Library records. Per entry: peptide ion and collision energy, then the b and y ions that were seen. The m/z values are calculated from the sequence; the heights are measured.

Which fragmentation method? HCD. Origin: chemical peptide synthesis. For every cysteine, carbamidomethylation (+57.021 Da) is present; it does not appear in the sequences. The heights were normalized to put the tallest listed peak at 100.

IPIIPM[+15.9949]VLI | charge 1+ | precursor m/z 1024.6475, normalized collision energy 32
(211.144,74) = b2
(245.186,3) = y2
(324.228,100) = b3
(437.312,30) = b4
(491.290,4) = y4
(534.365,2) = b5
(588.343,76) = y5
(681.400,7) = b6
(701.427,7) = y6
(780.469,10) = b7
(893.553,3) = b8
(911.563,3) = y8

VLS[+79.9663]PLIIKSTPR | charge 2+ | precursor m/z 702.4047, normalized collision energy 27
(175.119,5) = y1
(213.160,4) = b2
(272.172,10) = y2
(373.219,5) = y3
(380.158,17) = b3
(407.761,4) = y7^2
(460.251,14) = y4
(464.303,3) = y8^2
(512.829,100) = y9^2
(588.346,21) = y5
(590.295,8) = b5
(596.328,32) = y10^2
(652.871,13) = y11^2
(701.430,42) = y6
(703.379,14) = b6
(814.515,30) = y7
(816.463,5) = b7
(927.599,8) = y8
(1024.651,31) = y9
(1191.650,2) = y10

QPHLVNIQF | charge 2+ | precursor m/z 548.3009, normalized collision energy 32
(166.086,90) = y1
(294.145,23) = y2
(345.190,18) = b6^2
(363.178,9) = b3
(575.330,10) = b5
(689.373,100) = b6
(802.457,33) = b7

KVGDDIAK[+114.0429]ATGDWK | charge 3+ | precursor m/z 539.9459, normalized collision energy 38
(147.113,40) = y1
(228.171,3) = b2
(333.192,100) = y2
(400.219,10) = b4
(448.219,8) = y3
(505.241,27) = y4
(515.246,40) = b5
(606.288,60) = y5
(628.330,32) = b6
(677.325,87) = y6
(699.367,29) = b7
(919.463,20) = y7
(941.505,3) = b8
(990.500,24) = y8

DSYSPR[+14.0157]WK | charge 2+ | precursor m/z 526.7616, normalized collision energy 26
(147.113,4) = y1
(203.066,19) = b2
(300.684,5) = y4^2
(333.192,3) = y2
(344.200,17) = y5^2
(366.130,15) = b3
(425.732,72) = y6^2
(453.162,12) = b4
(469.248,67) = y7^2
(503.309,3) = y3
(600.362,91) = y4
(687.394,100) = y5
(720.331,3) = b6
(850.457,41) = y6
(906.410,5) = b7

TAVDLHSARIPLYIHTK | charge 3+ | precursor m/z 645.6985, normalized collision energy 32
(147.113,36) = y1
(173.092,100) = b2
(248.160,36) = y2
(272.160,10) = b3
(385.219,31) = y3
(387.187,20) = b4
(436.255,5) = y7^2
(476.254,20) = b9^2
(498.303,8) = y4
(500.271,3) = b5
(532.796,3) = b10^2
(606.367,15) = y10^2
(637.330,10) = b6
(637.864,12) = b12^2
(649.883,44) = y11^2
(661.367,7) = y5
(718.412,63) = y12^2
(719.396,19) = b13^2
(774.451,3) = y6
(774.954,42) = y13^2
(775.938,12) = b14^2
(795.400,3) = b8
(832.468,81) = y14^2
(844.468,8) = b15^2
(871.504,20) = y7
(882.002,73) = y15^2
(894.991,3) = b16^2
(917.520,19) = y16^2
(1064.585,3) = b10
(1550.869,3) = b14

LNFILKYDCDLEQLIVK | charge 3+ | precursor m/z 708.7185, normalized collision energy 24
(147.113,8) = y1
(228.134,59) = b2
(246.181,11) = y2
(359.265,5) = y3
(375.203,26) = b3
(421.771,3) = y7^2
(472.349,4) = y4
(488.287,8) = b4
(504.282,1) = b8^2
(559.300,3) = y9^2
(600.408,10) = y5
(641.810,7) = b10^2
(698.352,4) = b11^2
(729.451,24) = y6
(762.392,18) = y12^2
(818.934,61) = y13^2
(826.903,5) = b13^2
(842.535,9) = y7
(875.476,48) = y14^2
(883.445,4) = b14^2
(939.987,3) = b15^2
(949.011,100) = y15^2
(957.562,8) = y8
(989.521,2) = b16^2
(1006.032,24) = y16^2
(1117.592,4) = y9
(1232.619,3) = y10
(1282.614,4) = b10
(1395.698,6) = b11

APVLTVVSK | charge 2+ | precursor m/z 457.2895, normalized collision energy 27
(147.113,2) = y1
(169.097,23) = b2
(234.145,7) = y2
(268.166,10) = b3
(333.213,5) = y3
(381.250,3) = b4
(421.771,100) = y8^2
(432.282,4) = y4
(482.297,1) = b5
(533.329,20) = y5
(646.413,47) = y6
(745.482,39) = y7
(842.535,7) = y8

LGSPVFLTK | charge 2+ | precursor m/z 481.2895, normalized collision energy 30
(147.113,16) = y1
(171.113,100) = b2
(248.160,12) = y2
(258.145,16) = b3
(352.721,52) = y6^2
(355.198,3) = b4
(361.245,10) = y3
(396.237,14) = y7^2
(508.313,33) = y4
(601.334,6) = b6
(607.381,20) = y5
(704.434,71) = y6
(791.466,28) = y7
(848.488,77) = y8